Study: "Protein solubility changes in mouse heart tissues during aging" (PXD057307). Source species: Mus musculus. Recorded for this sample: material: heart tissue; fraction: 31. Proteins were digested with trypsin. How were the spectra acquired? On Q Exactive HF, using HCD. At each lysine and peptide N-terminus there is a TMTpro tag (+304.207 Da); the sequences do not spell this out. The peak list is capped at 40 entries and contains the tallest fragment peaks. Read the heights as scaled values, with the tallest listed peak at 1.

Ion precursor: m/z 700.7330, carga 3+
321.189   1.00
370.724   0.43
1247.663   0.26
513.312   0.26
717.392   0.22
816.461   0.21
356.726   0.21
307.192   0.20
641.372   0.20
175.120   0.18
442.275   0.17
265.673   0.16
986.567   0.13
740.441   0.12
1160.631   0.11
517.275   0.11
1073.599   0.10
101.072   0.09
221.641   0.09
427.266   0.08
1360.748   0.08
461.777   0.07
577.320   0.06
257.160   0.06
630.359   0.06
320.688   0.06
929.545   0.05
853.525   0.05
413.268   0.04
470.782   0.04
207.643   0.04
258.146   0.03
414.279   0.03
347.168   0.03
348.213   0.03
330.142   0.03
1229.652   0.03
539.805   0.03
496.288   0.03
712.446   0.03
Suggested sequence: HAQVISSSGIVSLGIGDR
How sure: high, 99%
PTMs: only the fixed ones; Monoisotopic mass: 2099.1660 Da; Bonds covered: 15 of 17; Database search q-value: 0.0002; Protein match: Collagen alpha-3(VI) chain (Col6a3, E9PWQ3); Position in protein: 1556-1573; Species: Mus musculus; Order not fixed by the main ion series: G14-I15, G16-D17
Annotation:
321.189 → b_3 2+
370.724 → b_4 2+
1247.663 → y_13
513.312 → b_2
717.392 → y_7
816.461 → y_8
641.372 → b_3
175.120 → y_1
442.275 → b_1
986.567 → y_10
740.441 → b_4
1160.631 → y_12
517.275 → y_5
1073.599 → y_11
101.072 → Q immonium
221.641 → b_1 2+
427.266 → b_5 2+
1360.748 → y_14
461.777 → b_6-H2O 2+
577.320 → b_9-H2O 2+
257.160 → b_2 2+
630.359 → y_6
929.545 → y_9
853.525 → b_5
470.782 → b_6 2+
258.146 → int(SGI)
414.279 → a_1
347.168 → y_3
330.142 → y_3-NH3
1229.652 → y_13-H2O
712.446 → a_4